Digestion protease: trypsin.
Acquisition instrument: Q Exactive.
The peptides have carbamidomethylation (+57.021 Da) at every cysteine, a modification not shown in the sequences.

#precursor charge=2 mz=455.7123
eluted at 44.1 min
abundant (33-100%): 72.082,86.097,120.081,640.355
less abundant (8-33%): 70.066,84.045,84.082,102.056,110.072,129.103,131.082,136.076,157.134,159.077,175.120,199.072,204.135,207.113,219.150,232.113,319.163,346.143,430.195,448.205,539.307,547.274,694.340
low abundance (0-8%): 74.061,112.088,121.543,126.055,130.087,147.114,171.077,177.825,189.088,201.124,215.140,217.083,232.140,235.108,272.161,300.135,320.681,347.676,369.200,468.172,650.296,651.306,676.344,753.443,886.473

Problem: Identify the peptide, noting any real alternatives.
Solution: ESFVEDGK (confident)

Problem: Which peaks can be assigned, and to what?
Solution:
  147.114 y1
  204.135 y2
  319.163 y3
  448.205 y4
  547.274 y5
  694.340 y6
  347.676 y6^2+
  217.083 b2
  129.103 y1-H2O
  130.087 y1-NH3
  430.195 y4-H2O
  199.072 b2-H2O
  346.143 b3-H2O
  102.056 a1
  189.088 a2
  207.113 internal-SF-CO
  235.108 internal-SF
  72.082 imm V
  84.045 imm E-H2O
  84.082 imm K-NH3
  120.081 imm F

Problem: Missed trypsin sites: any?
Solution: Missed cleavages: none.

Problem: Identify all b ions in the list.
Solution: b2.